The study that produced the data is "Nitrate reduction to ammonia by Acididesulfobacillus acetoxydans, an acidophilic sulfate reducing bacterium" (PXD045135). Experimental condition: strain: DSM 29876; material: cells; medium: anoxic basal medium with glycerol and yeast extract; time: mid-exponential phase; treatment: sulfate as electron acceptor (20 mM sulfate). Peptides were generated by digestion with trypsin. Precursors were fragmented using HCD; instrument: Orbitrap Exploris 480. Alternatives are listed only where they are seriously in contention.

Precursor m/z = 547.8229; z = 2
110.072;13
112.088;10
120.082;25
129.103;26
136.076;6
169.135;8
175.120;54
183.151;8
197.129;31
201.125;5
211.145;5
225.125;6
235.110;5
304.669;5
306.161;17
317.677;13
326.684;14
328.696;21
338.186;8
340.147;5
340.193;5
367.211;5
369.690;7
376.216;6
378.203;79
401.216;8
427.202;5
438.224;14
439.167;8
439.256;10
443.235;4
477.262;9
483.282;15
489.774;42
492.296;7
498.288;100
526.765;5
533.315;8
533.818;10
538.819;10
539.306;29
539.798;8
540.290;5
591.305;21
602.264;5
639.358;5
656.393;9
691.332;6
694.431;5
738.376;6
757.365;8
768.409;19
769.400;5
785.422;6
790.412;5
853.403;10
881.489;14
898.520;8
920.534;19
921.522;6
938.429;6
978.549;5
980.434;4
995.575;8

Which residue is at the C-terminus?
Arginine (R).

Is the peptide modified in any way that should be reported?
None to report.

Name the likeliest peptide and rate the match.
VPIEVRPER (prob. 0.99)

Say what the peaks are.
imm(R-NH3) 112.088; a2 169.135; y1 175.120; PI-CO internal 183.151; b2 197.129; PI internal 211.145; y5++ 328.696; y3 401.216; b4 439.256; y8-NH3++ 489.774; y8++ 498.288; precursor-H2O++ 538.819; precursor-NH3++ 539.306; y4-NH3 540.290; y5-NH3 639.358; y5 656.393; b6 694.431; y6-NH3 768.409; y6 785.422; y7-NH3 881.489; y7 898.520; b8 920.534; y8-NH3 978.549; y8 995.575

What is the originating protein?
Small ribosomal subunit protein uS7 (rpsG, A0A8S0XVA0), residues 87 to 95.

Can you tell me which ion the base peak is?
At m/z 498.288 the ion is y8++, which denotes the last 8 residues (PIEVRPER), charge 2+.

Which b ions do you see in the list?
b2, b4, b6 and b8.

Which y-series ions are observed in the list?
y1, y3, y5, y6, y7 and y8.